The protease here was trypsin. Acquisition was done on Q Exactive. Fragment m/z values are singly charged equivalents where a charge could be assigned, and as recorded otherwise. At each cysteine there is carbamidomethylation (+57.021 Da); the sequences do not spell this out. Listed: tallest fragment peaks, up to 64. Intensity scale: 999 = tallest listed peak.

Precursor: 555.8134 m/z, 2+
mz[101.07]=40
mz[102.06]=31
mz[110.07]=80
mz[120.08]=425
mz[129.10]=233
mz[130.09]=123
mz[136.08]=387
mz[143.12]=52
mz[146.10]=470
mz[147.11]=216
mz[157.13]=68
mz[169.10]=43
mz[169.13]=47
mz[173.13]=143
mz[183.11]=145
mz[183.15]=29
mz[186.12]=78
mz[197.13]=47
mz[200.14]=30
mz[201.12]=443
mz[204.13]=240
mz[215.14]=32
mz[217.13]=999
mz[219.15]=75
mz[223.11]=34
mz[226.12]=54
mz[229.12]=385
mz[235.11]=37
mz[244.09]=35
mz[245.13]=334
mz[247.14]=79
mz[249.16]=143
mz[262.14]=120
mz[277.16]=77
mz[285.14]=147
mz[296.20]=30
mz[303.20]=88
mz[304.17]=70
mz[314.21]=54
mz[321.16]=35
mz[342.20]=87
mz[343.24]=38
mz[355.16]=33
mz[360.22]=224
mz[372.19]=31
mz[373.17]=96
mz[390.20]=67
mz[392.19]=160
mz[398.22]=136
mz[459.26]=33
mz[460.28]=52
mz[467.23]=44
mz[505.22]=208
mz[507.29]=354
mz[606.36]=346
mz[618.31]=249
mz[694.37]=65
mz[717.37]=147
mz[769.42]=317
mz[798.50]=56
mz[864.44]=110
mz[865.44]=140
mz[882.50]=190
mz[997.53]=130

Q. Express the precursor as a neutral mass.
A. (m/z − 1.00728) × 2 = 1109.612 Da.

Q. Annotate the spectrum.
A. y_1 147.11; y_2 204.13; y_3 303.20; y_4 360.22; y_5 507.29; y_6 606.36; y_7 769.42; y_8 882.50; y_9 997.53; b_2 229.12; b_3 342.20; y_1-18 129.10; y_1-17 130.09; y_2-18 186.12; a_2 201.12; a_3 314.21; internal VF-28 219.15; internal VF 247.14; internal LY-28 249.16; internal LY 277.16; internal VFG 304.17; internal YVFG 467.23; immonium F 120.08; immonium Y 136.08

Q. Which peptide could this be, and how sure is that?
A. LDLYVFGVGK (prob. 99%)

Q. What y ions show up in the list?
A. y1, y2, y3, y4, y5, y6, y7, y8 and y9.

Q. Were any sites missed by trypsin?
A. No missed sites.